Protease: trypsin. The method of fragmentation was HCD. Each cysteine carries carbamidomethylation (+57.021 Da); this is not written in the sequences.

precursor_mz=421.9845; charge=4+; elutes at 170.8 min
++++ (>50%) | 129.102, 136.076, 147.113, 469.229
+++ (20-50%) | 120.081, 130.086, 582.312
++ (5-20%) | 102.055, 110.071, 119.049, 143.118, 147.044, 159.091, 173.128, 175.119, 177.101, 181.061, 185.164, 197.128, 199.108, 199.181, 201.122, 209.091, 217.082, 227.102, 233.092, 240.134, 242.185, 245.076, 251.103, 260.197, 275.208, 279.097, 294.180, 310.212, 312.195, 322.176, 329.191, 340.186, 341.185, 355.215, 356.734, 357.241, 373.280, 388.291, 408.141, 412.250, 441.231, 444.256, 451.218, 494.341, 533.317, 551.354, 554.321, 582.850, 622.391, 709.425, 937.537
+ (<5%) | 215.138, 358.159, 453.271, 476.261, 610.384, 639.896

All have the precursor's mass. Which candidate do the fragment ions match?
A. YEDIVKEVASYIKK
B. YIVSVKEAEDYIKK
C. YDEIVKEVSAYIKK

Choice C (YDEIVKEVSAYIKK). Matches among the b and y ions: 10 for A, 4 for B and 12 for C.

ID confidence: 0.99
Peak identities: 147.113 y1, 275.208 y2, 388.291 y3, 551.354 y4, 622.391 y5, 709.425 y6, 355.215 y6++, 937.537 y8, 533.317 y9++, 582.850 y10++, 279.097 b2, 408.141 b3, 129.102 y1-H2O, 130.086 y1-NH3, 251.103 a2, 358.159 internal DEI, 102.055 immonium E, 136.076 immonium Y